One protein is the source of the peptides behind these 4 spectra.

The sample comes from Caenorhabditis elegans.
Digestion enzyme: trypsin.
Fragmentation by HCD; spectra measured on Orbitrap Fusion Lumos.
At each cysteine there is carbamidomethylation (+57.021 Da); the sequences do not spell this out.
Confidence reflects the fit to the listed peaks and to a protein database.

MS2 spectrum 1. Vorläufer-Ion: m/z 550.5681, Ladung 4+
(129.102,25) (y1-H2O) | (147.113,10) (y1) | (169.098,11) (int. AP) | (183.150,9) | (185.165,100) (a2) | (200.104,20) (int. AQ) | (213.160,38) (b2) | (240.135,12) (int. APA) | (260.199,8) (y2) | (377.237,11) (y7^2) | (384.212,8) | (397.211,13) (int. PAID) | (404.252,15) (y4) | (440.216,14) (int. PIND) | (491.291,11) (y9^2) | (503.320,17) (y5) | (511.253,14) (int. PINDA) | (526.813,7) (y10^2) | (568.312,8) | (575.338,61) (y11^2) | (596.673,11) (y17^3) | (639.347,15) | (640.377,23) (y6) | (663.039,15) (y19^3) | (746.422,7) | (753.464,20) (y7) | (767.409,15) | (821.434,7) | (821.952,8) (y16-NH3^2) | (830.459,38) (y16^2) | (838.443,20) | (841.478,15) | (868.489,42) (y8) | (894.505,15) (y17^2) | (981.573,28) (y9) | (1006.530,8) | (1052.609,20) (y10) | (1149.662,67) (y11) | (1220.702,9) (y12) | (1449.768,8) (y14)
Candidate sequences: {"LVAQKPINDAPAIDLHVGSIK": "99%"}

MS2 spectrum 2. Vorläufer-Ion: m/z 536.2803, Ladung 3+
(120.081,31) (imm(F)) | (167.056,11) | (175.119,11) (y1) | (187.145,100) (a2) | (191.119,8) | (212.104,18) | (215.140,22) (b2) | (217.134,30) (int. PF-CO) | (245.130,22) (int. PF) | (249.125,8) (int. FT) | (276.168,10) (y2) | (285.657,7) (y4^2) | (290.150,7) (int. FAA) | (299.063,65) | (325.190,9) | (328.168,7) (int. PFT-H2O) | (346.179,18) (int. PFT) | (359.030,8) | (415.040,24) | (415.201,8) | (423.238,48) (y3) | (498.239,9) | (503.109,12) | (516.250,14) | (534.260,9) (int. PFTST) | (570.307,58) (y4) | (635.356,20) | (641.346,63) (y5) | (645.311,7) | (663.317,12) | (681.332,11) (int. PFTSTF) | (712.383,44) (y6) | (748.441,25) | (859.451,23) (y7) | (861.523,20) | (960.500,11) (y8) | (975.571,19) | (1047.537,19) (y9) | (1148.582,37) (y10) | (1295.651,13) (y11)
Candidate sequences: {"TIPFTSTFAAFFTR": "99%"}

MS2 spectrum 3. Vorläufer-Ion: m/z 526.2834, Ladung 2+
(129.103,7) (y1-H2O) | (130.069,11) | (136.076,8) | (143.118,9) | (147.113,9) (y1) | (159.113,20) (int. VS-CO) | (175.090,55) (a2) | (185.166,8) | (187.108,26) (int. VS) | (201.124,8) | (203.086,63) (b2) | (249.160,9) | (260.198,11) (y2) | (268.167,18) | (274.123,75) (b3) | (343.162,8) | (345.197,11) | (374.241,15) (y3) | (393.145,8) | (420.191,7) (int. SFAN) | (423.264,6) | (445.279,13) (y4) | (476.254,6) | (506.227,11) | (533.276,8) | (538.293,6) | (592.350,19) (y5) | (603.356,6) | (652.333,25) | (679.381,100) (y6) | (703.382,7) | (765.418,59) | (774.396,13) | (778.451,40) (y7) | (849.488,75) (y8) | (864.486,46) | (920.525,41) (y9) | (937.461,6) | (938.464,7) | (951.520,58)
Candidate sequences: {"MAAVSFANLK": "99%"}

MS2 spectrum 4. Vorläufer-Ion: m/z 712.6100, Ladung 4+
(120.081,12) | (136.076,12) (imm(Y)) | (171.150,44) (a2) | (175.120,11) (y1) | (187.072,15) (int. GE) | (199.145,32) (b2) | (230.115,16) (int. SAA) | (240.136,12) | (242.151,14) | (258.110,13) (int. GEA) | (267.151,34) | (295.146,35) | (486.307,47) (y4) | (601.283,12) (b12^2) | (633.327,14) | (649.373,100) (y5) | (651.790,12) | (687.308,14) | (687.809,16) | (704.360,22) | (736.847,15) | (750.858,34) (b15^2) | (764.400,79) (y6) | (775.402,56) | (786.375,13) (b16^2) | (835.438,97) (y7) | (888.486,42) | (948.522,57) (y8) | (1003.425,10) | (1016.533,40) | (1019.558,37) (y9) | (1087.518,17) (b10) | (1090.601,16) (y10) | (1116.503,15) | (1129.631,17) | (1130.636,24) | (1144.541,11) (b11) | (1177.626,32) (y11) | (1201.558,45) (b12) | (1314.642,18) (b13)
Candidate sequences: {"VVTTEDHYAAGGIGEAVSAALADYPTIR": "99%"}

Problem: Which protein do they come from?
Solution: transketolase (tkt-1, O17759).

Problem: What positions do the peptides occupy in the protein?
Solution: LVAQKPINDAPAIDLHVGSIK (281-301), TIPFTSTFAAFFTR (380-393), MAAVSFANLK (400-409), VVTTEDHYAAGGIGEAVSAALADYPTIR (554-581).

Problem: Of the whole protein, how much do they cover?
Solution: The covered part amounts to 73 of 618 residues (12%).